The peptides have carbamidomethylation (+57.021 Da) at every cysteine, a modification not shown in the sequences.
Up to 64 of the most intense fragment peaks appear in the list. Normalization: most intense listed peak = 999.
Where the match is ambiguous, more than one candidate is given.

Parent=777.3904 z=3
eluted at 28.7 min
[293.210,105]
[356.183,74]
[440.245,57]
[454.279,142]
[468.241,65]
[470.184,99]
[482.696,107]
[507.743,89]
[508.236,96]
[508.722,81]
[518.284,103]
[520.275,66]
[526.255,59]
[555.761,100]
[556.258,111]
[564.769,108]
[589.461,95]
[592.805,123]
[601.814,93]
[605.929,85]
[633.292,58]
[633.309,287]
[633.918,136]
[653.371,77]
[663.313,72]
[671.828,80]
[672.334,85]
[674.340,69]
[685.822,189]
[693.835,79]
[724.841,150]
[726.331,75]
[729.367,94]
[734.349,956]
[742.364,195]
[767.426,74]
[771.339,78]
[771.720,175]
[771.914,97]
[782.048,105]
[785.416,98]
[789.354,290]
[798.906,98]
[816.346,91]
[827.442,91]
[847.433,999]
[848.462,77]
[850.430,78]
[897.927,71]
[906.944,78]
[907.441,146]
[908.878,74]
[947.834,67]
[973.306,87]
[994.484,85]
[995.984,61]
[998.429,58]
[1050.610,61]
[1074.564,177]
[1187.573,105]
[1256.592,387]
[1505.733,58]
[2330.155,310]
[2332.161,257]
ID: QAKAM[Oxidation]QDPEIQNILTDPVM[Oxidation]R, 0.99
Mods: oxidation on M5 and oxidation on M19 | Molecular formula: C97H164N28O34S2 | Calculated monoisotopic mass: 2329.1406 Da | Precursor error: +3.8 ppm | Share of listed intensity explained: 57% | Protein match: Hsp70-Hsp90 organizing protein 3 (LOC107784191, A0A1S3Z8N5) | Position in protein: 532-551 | Order taken from the database: Q1-D7, P8-I10, P17-R20
Marked peaks: 454.279 [y4-CH4SO], 555.761 [b10-H2O++], 556.258 [b10-NH3++], 564.769 [b10++], 592.805 [y10-H2O++], 601.814 [y10++], 633.309 [y5], 685.822 [b12++], 734.349 [y6], 742.364 [b13++], 771.339 [b7-H2O], 771.720 [precursor-NH3+++], 789.354 [b7], 798.906 [b14++], 847.433 [y7], 906.944 [b16++], 907.441 [b16++ 13C], 998.429 [b9-NH3], 1074.564 [y9], 1256.592 [b11], 2330.155 [precursor]

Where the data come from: The analysed material came from Nicotiana benthamiana. Sample conditions: material: leaf; treatment: TurboID-EYFP-p14 (bait); extract: streptavidin enrichment of biotinylated proteins; dose: 200 µM biotin; time: 40 h post-infiltration plus 6 h biotin; method: timsTOF Pro 2, DDA. For digestion, trypsin was used.